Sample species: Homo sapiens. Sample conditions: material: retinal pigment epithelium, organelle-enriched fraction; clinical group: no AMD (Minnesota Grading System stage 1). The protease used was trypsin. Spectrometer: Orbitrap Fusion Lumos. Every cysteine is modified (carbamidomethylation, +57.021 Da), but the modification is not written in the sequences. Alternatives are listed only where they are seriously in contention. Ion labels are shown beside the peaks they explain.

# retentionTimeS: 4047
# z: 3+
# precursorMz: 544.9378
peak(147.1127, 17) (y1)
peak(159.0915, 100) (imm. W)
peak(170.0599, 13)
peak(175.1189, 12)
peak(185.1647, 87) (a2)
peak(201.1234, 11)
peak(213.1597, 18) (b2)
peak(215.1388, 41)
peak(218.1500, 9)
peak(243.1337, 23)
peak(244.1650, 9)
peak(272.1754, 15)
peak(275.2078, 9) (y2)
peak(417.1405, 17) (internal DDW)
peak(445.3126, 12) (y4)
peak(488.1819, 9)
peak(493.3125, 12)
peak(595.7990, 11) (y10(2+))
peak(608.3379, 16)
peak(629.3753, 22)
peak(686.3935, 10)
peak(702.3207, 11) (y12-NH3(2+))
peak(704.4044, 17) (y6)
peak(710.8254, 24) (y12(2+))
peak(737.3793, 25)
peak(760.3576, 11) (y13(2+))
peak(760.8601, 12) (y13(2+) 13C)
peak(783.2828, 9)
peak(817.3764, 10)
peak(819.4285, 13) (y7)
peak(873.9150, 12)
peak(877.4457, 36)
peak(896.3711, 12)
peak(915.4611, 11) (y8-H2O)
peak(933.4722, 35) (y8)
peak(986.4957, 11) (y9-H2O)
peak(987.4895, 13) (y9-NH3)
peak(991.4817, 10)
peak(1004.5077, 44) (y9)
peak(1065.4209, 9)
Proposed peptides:
1. IVDDWANDGW[+15.9949]GLKK	0.75
Precursor neutral mass: 1631.792 Da